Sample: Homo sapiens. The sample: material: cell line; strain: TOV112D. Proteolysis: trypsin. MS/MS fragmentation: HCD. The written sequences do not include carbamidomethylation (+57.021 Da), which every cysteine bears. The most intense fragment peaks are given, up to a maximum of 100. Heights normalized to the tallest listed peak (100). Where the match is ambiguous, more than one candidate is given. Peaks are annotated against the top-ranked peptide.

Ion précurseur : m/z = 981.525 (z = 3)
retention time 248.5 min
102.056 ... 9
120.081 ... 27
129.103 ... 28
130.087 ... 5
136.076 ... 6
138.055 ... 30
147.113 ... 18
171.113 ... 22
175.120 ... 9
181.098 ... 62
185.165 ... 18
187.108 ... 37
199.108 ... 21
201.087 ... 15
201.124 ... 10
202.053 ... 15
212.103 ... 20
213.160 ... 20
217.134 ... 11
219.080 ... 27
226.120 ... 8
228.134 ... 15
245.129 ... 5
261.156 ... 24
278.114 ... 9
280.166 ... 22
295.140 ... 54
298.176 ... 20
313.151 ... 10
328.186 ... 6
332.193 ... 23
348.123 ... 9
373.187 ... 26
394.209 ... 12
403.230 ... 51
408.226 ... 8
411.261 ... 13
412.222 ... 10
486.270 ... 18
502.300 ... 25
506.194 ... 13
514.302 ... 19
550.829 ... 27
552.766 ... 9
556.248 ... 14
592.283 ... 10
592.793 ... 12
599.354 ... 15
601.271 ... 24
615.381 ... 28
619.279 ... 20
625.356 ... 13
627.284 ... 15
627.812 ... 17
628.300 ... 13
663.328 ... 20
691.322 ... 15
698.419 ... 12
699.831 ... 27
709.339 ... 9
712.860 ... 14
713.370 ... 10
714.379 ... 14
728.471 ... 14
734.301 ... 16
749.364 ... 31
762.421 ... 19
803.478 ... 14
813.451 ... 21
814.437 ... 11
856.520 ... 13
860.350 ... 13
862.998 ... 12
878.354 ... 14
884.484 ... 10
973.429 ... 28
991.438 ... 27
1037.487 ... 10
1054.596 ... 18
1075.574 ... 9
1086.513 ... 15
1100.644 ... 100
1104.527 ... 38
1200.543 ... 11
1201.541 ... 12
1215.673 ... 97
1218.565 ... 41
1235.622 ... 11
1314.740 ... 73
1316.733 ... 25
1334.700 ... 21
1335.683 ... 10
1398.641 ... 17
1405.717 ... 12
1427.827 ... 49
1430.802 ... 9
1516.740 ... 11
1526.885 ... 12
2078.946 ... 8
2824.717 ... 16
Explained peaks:
ion	m/z
y10+	1100.64
y11+	1215.67
y12+	1314.74
int PT-H2O	181.10
int NPT-H2O	295.14
y4+	403.23
y13+	1427.83
b12+	1218.57
b11+	1104.53
b10-H2O+	973.43
y6+	615.38
y1-H2O+	129.10
y10++	550.83
F immonium	120.08
b2+	219.08
b10+	991.44
int PFQ	373.19
y5+	502.30
b6-H2O+	601.27
y2+	261.16
y3+	332.19
int PTV-H2O	280.17
int VA	171.11
int PT	199.11
int PTV	298.18
int NP	212.10
int VI	213.16
b6+	619.28
int PFQI	486.27
y1+	147.11
int VI-CO	185.17
b14-H2O+	1398.64
b7+	734.30
int PFQIL	599.35
b11-H2O+	1086.51
int IN	228.13
y7+	728.47
b9+	878.35
int PTVI	411.26
int PTVIVD	625.36
b9-H2O+	860.35
y8+	856.52
b5+	506.19
b12-NH3+	1201.54
y14+	1526.89
int PFQILV	698.42
y16++	863.00
int PF-CO	217.13
b12-H2O+	1200.54
int NPT	313.15
int SL	201.12
int NPTV	412.22
b3+	348.12
E immonium	102.06
int IVD	328.19
y1-NH3+	130.09
int PF	245.13
Sequences that fit:
#1 AM(ox)EGTIDGSLINPTVIVDPFQILVAANK, 99%
Bond coverage: 22 of 27
From protein: EKC/KEOPS complex subunit TPRKB (TPRKB, Q9Y3C4)
Protein's organism: Homo sapiens
Order not shown by the fragments: A1-M2, G4-T5, G8-S9, P13-T14, P19-F20